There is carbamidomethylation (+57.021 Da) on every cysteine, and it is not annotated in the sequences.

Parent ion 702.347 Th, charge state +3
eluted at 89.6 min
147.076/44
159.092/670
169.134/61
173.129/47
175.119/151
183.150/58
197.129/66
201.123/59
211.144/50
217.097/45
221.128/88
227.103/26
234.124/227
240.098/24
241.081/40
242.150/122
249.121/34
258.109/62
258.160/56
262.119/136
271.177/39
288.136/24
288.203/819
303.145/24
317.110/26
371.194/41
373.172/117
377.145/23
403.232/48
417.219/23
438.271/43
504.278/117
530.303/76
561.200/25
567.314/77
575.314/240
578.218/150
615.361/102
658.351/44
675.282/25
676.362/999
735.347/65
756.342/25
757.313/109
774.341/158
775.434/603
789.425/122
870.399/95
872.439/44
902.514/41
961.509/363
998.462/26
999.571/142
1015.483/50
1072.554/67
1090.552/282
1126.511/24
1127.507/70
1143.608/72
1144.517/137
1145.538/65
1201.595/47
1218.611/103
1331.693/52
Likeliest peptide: NFDNSPVLQEWVTATDIR [firm, 99%]
Formula: C93H141N25O31
Intensity explained: 81%
Source protein: Laminin subunit gamma-1 (LAMC1, P11047)
Location: 233-250
Protein's organism: Homo sapiens
Stretches of unproven order: N1-F2, N4-S5, P6-V7
Annotation:
mz,ion
159.092,imm. W
169.134,int. PV-CO
173.129,int. VT-CO
175.119,y1
197.129,int. PV
201.123,int. VT
234.124,a2
240.098,int. QE-H2O
242.150,int. LQ
258.109,int. QE
262.119,b2
271.177,y2-NH3
288.203,y2
317.110,int. DNS
371.194,int. LQE
377.145,b3
403.232,y3
438.271,int. PVLQ
504.278,y4
567.314,int. PVLQE
575.314,y5
578.218,b5
658.351,y6-H2O
676.362,y6
757.313,b7-NH3
774.341,b7
775.434,y7
870.399,b8-NH3
961.509,y8
998.462,b9-NH3
1015.483,b9
1090.552,y9
1126.511,b10-H2O
1127.507,b10-NH3
1144.517,b10
1201.595,y10-NH3
1218.611,y10
1331.693,y11

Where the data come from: The sample material stems from Homo sapiens. Experimental condition: material: lung tissue; clinical group: lung adenocarcinoma tumor; method: nanoLC-MS/MS, Q Exactive Plus, data-dependent, label-free. MS/MS fragmentation: HCD.